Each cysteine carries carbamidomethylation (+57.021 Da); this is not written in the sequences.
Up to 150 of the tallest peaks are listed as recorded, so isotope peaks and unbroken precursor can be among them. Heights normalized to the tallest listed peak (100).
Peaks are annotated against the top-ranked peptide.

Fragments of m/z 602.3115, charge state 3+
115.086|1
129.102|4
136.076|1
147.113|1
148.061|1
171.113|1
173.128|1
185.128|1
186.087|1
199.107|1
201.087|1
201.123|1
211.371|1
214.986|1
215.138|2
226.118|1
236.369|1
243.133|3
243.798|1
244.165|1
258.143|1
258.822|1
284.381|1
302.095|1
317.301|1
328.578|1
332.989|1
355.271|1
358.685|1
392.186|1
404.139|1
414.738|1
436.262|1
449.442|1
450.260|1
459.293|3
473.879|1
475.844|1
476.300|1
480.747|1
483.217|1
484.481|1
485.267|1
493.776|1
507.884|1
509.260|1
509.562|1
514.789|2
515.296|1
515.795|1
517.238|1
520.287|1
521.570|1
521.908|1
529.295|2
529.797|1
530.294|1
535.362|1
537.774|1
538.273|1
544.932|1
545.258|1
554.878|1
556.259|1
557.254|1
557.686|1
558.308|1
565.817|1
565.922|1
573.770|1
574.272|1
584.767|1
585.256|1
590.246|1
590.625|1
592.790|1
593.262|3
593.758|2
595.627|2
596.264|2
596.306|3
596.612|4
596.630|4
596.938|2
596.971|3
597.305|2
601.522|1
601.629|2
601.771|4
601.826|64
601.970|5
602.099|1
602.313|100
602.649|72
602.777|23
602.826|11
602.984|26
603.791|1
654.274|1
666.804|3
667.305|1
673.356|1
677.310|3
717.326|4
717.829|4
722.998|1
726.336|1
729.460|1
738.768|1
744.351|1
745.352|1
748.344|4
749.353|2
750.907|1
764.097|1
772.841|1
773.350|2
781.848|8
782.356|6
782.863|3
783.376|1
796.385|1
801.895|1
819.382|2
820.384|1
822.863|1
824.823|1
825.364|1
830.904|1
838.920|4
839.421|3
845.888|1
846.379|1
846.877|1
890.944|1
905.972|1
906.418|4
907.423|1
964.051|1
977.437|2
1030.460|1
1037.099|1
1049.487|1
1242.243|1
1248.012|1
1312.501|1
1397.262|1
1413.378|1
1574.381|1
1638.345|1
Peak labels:
129.10 y1-H2O
147.11 y1
186.09 int GAG
258.14 y3-NH3
355.27 b3
414.74 b7(2+)
450.26 b8(2+)
485.27 b9-NH3(2+)
493.78 b9(2+)
520.29 b10-H2O(2+)
529.30 b10(2+)
529.80 b10(2+) 13C
530.29 b10(2+) 13C2
596.31 prec-H2O(3+)
602.31 prec(3+)
602.65 prec(3+) 13C
602.98 prec(3+) 13C2
677.31 y7
717.33 y15-NH3(2+)
717.83 y15-NH3(2+) 13C
748.34 y8
749.35 y8 13C
819.38 y9
820.38 y9 13C
838.92 y17(2+)
839.42 y17(2+) 13C
906.42 y10
907.42 y10 13C
Likeliest peptide: KLLNKCAASAAEESGAGK
Reliability: good
Molecular formula: C74H129N23O27S | Calculated mass: 1803.9149 Da | Mass error: -1.2 ppm | Matched intensity: 49% | Cleavages seen: 8 of 17 | Neutral mass: 1803.913 Da

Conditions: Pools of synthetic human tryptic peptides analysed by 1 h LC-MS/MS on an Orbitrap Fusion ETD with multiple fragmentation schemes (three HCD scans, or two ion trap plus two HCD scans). Precursors were fragmented using HCD. Sample: chemically synthesised peptides.